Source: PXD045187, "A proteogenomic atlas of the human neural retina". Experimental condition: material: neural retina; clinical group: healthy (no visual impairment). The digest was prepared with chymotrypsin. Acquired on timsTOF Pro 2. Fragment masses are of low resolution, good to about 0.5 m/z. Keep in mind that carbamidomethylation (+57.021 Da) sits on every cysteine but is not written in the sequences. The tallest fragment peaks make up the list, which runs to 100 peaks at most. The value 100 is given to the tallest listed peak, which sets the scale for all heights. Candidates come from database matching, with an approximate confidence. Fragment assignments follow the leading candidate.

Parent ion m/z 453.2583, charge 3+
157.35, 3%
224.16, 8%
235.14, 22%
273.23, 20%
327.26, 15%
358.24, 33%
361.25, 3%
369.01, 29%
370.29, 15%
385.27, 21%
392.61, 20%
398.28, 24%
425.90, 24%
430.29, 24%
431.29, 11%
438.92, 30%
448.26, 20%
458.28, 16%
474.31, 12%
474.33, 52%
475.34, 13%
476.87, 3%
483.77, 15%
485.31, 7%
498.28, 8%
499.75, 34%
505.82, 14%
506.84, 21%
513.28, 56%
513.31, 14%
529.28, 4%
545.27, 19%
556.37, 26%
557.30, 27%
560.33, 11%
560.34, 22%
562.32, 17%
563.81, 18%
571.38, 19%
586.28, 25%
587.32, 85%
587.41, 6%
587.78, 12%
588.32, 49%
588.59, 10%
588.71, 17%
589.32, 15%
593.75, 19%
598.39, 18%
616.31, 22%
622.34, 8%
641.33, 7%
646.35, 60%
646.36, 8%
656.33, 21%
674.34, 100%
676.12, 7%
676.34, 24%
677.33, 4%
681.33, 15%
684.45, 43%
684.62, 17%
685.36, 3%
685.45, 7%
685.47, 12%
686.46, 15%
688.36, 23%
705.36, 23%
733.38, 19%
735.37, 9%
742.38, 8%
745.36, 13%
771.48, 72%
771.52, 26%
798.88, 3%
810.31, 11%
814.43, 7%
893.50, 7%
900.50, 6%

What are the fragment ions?
474.33	y4
684.45	y6
771.48	y7
900.50	y8
327.26	b3
458.28	b4
674.34	b6
358.24	y3-NH3
656.33	b6-H2O
430.29	a4
587.32	b5 or y5
475.34	y4+i

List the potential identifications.
RGIMESPIVRSL (99%)

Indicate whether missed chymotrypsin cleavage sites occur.
The peptide contains none.

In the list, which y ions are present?
y4, y6, y7 and y8.

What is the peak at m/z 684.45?
m/z 684.45, ion y6, the last 6 residues (PIVRSL), charge 1+.

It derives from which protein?
MAGUK p55 subfamily member 2 (MPP2, Q14168), residues 37 to 48.